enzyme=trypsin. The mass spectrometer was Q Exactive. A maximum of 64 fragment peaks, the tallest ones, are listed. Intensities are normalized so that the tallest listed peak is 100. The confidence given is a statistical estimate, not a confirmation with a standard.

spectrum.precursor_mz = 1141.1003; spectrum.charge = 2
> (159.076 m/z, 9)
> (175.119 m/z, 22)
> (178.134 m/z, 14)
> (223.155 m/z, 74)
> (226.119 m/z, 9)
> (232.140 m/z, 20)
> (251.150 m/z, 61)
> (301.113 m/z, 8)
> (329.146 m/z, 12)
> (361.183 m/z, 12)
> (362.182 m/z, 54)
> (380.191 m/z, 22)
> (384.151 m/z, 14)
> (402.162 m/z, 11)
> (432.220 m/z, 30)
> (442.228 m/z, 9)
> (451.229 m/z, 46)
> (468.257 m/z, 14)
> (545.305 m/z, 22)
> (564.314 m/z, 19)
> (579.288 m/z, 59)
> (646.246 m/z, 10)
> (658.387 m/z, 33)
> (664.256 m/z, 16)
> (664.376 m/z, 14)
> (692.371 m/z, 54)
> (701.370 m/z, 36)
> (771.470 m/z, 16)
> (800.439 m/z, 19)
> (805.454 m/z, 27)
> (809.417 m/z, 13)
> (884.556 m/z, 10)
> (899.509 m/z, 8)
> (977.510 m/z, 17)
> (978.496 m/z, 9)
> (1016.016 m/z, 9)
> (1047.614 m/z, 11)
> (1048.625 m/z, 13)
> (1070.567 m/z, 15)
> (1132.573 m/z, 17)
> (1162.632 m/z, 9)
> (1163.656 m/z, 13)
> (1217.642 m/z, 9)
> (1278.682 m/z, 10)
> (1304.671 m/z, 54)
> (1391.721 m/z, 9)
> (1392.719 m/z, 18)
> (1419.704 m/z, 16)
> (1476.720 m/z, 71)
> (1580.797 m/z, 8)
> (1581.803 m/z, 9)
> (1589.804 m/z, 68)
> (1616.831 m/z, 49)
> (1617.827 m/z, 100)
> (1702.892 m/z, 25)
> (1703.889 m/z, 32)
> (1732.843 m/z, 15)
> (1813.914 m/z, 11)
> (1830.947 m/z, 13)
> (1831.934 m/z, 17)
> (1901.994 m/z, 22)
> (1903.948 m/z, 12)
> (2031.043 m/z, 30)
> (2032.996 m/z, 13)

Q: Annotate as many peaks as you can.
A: 175.119 y1, 564.314 y4, 701.370 y5, 800.439 y6, 899.509 y7, 1070.567 y9, 1217.642 y10, 1304.671 y11, 1419.704 y12, 1476.720 y13, 1589.804 y14, 1702.892 y15, 1901.994 y17, 2031.043 y18, 1016.016 y18++, 251.150 b2, 380.191 b3, 451.229 b4, 579.288 b5, 692.371 b6, 805.454 b7, 977.510 b9, 1580.797 b15, 1830.947 b17, 362.182 b3-H2O, 1813.914 b17-NH3, 223.155 a2, 664.376 a6, 1132.573 precursor-NH3++, 329.146 internal-EAQ, 442.228 internal-IEAQ, 1581.803 b15 isotope, 1703.889 y15 isotope

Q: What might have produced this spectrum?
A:
#1 HIEAQILGDSFGNVVHLFER (90%)

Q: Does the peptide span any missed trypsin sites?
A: There are none.